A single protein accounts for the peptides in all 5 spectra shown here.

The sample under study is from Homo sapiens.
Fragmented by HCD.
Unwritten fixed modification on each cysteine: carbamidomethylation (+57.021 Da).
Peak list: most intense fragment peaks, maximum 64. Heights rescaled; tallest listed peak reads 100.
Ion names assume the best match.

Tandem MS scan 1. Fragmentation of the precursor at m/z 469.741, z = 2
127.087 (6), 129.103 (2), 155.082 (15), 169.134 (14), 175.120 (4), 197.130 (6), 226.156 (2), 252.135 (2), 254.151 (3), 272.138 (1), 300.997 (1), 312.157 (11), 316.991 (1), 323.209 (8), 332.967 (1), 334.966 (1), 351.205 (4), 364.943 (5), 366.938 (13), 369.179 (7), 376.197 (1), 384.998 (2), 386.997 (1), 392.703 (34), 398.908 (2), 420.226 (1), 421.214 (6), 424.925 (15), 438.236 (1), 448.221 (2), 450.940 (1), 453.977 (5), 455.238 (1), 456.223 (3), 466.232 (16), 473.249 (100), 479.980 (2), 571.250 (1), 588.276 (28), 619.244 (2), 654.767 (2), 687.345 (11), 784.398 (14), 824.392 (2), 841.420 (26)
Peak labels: 473.249 (y4), 392.703 (y7 2+), 588.276 (y5), 841.420 (y8), 466.232 (b5), 155.082 (b2), 169.134 (internal PV-CO), 784.398 (y7), 312.157 (internal PVD), 687.345 (y6), 323.209 (a4), 369.179 (internal GPVD), 421.214 (y8 2+), 127.087 (a2), 197.130 (internal PV), 351.205 (b4), 175.120 (y1), 456.223 (y4-NH3), 254.151 (internal GPV), 252.135 (b3), 448.221 (b5-H2O), 824.392 (y8-NH3), 455.238 (y4-H2O), 438.236 (a5), 571.250 (y5-NH3), 376.197 (y3), 272.138 (y2-NH3)
Possible peptides:
* PGPVDPSNR (confident)

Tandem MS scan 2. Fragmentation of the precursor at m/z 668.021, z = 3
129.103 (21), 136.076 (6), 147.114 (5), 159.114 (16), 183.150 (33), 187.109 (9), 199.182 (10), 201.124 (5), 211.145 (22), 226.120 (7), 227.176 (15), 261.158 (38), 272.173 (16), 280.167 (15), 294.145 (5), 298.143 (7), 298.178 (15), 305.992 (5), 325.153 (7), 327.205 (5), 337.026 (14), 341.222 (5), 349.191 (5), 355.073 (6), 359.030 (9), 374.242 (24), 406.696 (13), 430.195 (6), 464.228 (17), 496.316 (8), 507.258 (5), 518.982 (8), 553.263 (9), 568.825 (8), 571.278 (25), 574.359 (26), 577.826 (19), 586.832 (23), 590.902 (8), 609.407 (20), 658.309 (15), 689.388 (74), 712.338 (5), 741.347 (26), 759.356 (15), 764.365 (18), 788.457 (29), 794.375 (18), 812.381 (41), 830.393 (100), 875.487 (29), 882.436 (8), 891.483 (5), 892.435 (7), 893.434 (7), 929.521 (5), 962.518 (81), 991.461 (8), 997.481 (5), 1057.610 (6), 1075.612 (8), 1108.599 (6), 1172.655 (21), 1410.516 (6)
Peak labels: 830.393 (b9), 962.518 (y9), 689.388 (y6), 812.381 (b9-H2O), 261.158 (y2), 183.150 (internal PL-CO), 875.487 (y8), 788.457 (y7), 574.359 (y5), 741.347 (b8-H2O), 571.278 (internal PGSTID), 374.242 (y3), 586.832 (y11 2+), 211.145 (internal PL), 1172.655 (y11), 129.103 (y1-H2O), 577.826 (y11-H2O 2+), 159.114 (internal SV-CO), 759.356 (b8), 227.176 (internal LI), 658.309 (b7), 298.178 (internal PLS), 280.167 (internal PLS-H2O), 199.182 (internal LI-CO), 187.109 (internal SV), 1075.612 (y10), 430.195 (b5), 147.114 (y1), 341.222 (internal LIN), 201.124 (internal LS)
Possible peptides:
* SPGSTIDTAPLSSVDSLINK (confident)

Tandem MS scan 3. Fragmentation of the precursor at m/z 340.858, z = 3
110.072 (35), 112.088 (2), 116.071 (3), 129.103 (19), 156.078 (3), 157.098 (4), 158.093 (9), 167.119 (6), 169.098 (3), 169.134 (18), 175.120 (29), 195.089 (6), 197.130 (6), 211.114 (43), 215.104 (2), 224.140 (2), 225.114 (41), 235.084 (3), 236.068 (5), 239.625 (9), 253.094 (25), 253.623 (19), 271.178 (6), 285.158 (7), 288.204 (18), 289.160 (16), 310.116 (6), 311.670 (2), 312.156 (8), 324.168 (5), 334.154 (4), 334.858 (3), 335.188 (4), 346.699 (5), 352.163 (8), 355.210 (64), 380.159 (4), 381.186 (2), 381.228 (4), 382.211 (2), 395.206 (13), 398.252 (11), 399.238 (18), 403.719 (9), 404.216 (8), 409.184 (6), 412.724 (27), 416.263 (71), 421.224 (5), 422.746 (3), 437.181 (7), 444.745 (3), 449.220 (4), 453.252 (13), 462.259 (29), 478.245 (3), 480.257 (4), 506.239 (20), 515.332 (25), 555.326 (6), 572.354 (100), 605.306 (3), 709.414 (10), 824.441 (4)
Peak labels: 572.354 (y5), 416.263 (y3), 355.210 (y6 2+), 225.114 (b4 2+), 110.072 (imm(H)), 462.259 (y8 2+), 175.120 (y1), 412.724 (y7 2+), 515.332 (y4), 253.094 (internal DH), 506.239 (b5), 253.623 (b5 2+), 129.103 (internal GV-CO), 169.134 (a2), 399.238 (y3-NH3), 288.204 (y2), 453.252 (y8-H2O 2+), 398.252 (y3-H2O), 709.414 (y6), 158.093 (y1-NH3), 403.719 (y7-H2O 2+), 312.156 (b3), 352.163 (internal VDH), 404.216 (y7-NH3 2+), 285.158 (internal GVQ), 409.184 (internal VDHG), 271.178 (y2-NH3), 310.116 (internal DHG), 555.326 (y5-NH3), 197.130 (b2), 195.089 (internal HG), 421.224 (a4), 346.699 (y6-NH3 2+), 824.441 (y7), 157.098 (internal GV), 449.220 (b4), 334.858 (parent-H2O 3+), 478.245 (a5), 605.306 (b6), 112.088 (imm(R-NH3)), 215.104 (internal VD)
Possible peptides:
* PVDHGVQIR (confident)

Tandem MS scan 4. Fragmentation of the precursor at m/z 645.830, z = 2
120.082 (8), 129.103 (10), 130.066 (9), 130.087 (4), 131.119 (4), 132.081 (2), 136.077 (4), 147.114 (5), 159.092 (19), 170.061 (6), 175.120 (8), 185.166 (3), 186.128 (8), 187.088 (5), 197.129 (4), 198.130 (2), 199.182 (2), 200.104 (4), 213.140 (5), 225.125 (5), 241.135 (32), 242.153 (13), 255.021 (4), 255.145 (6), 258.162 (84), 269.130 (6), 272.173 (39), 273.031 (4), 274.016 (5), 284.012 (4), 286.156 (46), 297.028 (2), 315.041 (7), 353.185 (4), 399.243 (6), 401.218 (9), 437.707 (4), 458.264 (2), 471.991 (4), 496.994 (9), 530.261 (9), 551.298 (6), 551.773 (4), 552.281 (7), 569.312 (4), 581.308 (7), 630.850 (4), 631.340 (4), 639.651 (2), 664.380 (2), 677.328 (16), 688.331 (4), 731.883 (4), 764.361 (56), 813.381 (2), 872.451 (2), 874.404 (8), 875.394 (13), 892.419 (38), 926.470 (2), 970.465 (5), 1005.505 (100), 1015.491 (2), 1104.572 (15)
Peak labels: 1005.505 (y8), 258.162 (a2), 764.361 (y6), 286.156 (b2), 272.173 (y2), 892.419 (y7), 159.092 (imm(W)), 677.328 (y5), 1104.572 (y9), 242.153 (internal LQ), 875.394 (y7-NH3), 530.261 (y4), 401.218 (y3), 120.082 (imm(F)), 175.120 (y1), 874.404 (y7-H2O), 255.145 (y2-NH3), 399.243 (b3), 437.707 (y7-H2O 2+)
Possible peptides:
* WVLQSFEEPR (confident)

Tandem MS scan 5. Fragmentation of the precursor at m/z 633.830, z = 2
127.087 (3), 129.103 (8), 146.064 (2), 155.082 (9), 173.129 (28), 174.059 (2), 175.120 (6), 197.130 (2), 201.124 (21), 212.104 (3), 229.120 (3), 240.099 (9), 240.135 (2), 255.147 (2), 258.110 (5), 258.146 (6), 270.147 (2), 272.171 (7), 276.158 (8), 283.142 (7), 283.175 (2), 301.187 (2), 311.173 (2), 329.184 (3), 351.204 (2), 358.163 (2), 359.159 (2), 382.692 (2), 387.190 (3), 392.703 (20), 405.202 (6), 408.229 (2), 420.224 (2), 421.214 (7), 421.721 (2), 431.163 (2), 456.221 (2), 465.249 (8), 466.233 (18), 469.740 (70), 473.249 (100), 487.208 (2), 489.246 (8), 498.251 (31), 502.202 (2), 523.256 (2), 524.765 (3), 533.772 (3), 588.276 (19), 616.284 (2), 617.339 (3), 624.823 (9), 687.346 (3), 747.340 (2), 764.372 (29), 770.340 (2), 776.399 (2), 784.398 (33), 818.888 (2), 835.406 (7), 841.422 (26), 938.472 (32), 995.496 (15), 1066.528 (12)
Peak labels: 473.249 (y4), 469.740 (y9 2+), 784.398 (y7), 938.472 (y9), 498.251 (y10 2+), 173.129 (a2), 841.422 (y8), 201.124 (b2), 392.703 (y7 2+), 588.276 (y5), 466.233 (internal PGPVD), 995.496 (y10), 1066.528 (y11), 155.082 (internal GP), 624.823 (parent-H2O 2+), 489.246 (y10-H2O 2+), 465.249 (b6-H2O), 283.142 (internal AGPG), 421.214 (y8 2+), 175.120 (y1), 127.087 (internal GP-CO), 329.184 (b4), 687.346 (y6), 533.772 (y11 2+), 524.765 (y11-H2O 2+), 212.104 (internal GPG), 311.173 (b4-H2O), 197.130 (internal PV), 408.229 (b5-H2O), 776.399 (b9-H2O), 351.204 (internal PGPV), 456.221 (y4-NH3), 301.187 (a4)
Possible peptides:
* SLAGPGPVDPSNR (confident)

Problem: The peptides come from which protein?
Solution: Cingulin (CGN, Q9P2M7).

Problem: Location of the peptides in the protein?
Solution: PVDHGVQIR (13-21), SLAGPGPVDPSNR (140-152), PGPVDPSNR (144-152), SPGSTIDTAPLSSVDSLINK (165-184), WVLQSFEEPR (272-281).

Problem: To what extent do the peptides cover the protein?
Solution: 52 of 1203 amino acid residues (4%).